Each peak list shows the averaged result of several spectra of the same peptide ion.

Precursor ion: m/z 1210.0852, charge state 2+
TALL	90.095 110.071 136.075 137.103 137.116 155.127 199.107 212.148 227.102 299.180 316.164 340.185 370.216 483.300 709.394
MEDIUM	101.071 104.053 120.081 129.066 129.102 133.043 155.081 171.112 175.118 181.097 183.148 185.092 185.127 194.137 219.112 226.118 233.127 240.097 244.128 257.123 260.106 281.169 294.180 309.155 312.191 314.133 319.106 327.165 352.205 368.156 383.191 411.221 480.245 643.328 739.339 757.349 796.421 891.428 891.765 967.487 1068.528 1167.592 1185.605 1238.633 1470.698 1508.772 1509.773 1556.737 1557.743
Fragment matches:
1557.743  y15+
129.102  y1-H2O+
643.328  y6-H2O+
1556.737  b14-H2O+
233.127  a2+
101.071  Q immonium
104.053  M immonium
133.043  C(cam) immonium
136.075  Y immonium
Ranked matches:
- YPTQSPM[+57.0215]PLTVAC[+57.0215]ASPE[+57.0215]LASGK (55%)
- ALRYYSNWRQYFAGYTFGR (15%)

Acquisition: Derived from Escherichia coli. Fragmentation type: HCD.